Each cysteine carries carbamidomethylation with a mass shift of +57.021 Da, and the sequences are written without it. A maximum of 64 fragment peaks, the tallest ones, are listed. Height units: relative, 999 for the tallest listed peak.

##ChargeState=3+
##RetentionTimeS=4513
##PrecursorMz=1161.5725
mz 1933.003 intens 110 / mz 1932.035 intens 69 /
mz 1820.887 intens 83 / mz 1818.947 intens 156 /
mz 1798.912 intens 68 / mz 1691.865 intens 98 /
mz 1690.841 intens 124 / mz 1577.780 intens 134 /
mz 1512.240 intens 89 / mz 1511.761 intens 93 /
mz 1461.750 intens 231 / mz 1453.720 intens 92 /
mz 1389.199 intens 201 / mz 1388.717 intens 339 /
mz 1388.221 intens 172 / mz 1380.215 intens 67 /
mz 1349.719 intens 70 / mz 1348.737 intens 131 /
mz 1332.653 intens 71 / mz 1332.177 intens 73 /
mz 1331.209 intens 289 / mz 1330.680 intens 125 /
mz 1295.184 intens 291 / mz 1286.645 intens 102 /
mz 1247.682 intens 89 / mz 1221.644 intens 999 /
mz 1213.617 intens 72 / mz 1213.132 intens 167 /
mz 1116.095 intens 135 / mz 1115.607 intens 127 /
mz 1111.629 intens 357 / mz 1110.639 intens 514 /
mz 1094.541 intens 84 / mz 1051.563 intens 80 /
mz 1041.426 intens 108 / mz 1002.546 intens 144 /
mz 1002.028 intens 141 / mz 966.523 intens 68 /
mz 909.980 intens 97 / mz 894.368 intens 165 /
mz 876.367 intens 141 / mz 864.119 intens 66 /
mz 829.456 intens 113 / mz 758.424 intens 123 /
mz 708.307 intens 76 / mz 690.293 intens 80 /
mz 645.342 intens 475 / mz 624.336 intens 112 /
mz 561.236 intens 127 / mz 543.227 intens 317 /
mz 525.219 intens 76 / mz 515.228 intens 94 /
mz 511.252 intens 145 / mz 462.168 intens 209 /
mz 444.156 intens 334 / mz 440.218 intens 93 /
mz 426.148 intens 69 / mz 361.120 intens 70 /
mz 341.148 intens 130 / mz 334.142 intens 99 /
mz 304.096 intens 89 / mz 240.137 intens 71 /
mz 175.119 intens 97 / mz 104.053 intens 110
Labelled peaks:
ion	m/z
imm. M	104.053
y1	175.119
b3	304.096
int(FDA)	334.142
int(PDQ)	341.148
b4	361.120
int(PDQV)	440.218
b5-H2O	444.156
b5	462.168
int(PDQVA)	511.252
b6-H2O	543.227
b6	561.236
int(PDQVAI)	624.336
y5	645.342
b7-H2O	690.293
b7	708.307
y6	758.424
y7	829.456
b9-H2O	876.367
b9	894.368
y16²⁺	909.980
y17²⁺	966.523
y18²⁺	1002.028
b10	1041.426
y19²⁺	1051.563
y10	1110.639
y20²⁺	1115.607
y22-NH3²⁺	1213.132
y22²⁺	1221.644
y11	1247.682
y23-NH3²⁺	1286.645
y23²⁺	1295.184
y24²⁺	1330.680
y12	1348.737
y25²⁺	1388.221
y25²⁺ iso1	1388.717
y26²⁺	1461.750
y14	1577.780
y16	1818.947
y17	1932.035
Best match: DGMGTVFDAFPDQVAIQLNDTHPALAIPELMR [99%]
Modifications: none; Chemical formula: C154H240N40O48S2; Mass error: -1.5 ppm; Intensity explained: 73%; Bonds covered: 21 of 31; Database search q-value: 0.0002; Observed mass: 3481.696 Da; Stretches of unproven order: D1-M3, P11-D12, Q17-L18, N19-D20, P23-L25, P28-M31

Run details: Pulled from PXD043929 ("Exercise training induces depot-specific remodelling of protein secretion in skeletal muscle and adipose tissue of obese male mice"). The sample under study is from Mus musculus. The study asks how exercise training changes the proteins secreted by skeletal muscle and adipose tissue in obese male mice. Explants of extensor digitorum longus and soleus muscle, visceral and subcutaneous fat from sedentary and exercise-trained obese mice were incubated in serum-free medium, and the conditioned medium was analysed by proteomics. Sample conditions: material: visceral (epididymal) adipose tissue explant secretome; treatment: exercise training; health: obese; medium: EX-CELL 325 PF CHO serum-free medium. Proteolytic enzyme: trypsin.